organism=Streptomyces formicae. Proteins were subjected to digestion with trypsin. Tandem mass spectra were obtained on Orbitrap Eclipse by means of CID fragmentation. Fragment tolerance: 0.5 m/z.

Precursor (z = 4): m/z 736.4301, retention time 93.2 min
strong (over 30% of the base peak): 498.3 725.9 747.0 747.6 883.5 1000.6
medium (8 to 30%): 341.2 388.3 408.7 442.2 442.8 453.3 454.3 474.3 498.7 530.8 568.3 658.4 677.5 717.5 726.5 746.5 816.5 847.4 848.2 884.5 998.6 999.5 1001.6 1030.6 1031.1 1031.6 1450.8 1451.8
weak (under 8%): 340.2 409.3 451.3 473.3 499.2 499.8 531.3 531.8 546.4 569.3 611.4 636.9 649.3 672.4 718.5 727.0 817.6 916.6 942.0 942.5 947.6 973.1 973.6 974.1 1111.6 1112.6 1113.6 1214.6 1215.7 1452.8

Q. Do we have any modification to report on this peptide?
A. Yes, the peptide bears a TMTpro tag on the N-terminus and a TMTpro tag on K8.

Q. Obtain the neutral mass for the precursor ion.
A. Result 2941.691 Da; calc: (m/z − 1.00728) × 4.

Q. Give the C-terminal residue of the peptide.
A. It is arginine (R).

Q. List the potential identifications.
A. (+304.21)-VVVDVMLK(+304.21)PEILDPQGQAVQR
Probability: 99%

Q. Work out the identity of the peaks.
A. 408.7 (b5(2+)) | 442.2 (y8(2+)) | 473.3 (y4) | 474.3 (b6(2+)) | 530.8 (b7(2+)) | 658.4 (y6) | 677.5 (y12(2+)) | 717.5 (b4) | 718.5 (b4 iso1) | 725.9 (y13(2+)) | 747.0 (b8(2+)) | 816.5 (b5) | 817.6 (b5 iso1) | 847.4 (y20(3+)) | 883.5 (y8) | 884.5 (y8 iso1) | 916.6 (b11(2+)) | 942.0 (y14(2+)) | 947.6 (b6) | 973.1 (b12(2+)) | 998.6 (y9) | 999.5 (y9 iso1) | 1031.1 (b13(2+)) | 1111.6 (y10) | 1112.6 (y10 iso1) | 1450.8 (y13) | 1451.8 (y13 iso1)

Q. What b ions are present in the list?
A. b4, b5, b6, b7, b8, b11, b12 and b13.

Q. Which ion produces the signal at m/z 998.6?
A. Ion: y9. m/z: 998.6. Corresponds to the last 9 residues (DPQGQAVQR), charge 1+.

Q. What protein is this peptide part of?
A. Phosphoribosylformylglycinamidine synthase subunit PurS (purS, A0A291QBR4), residues 4 to 24.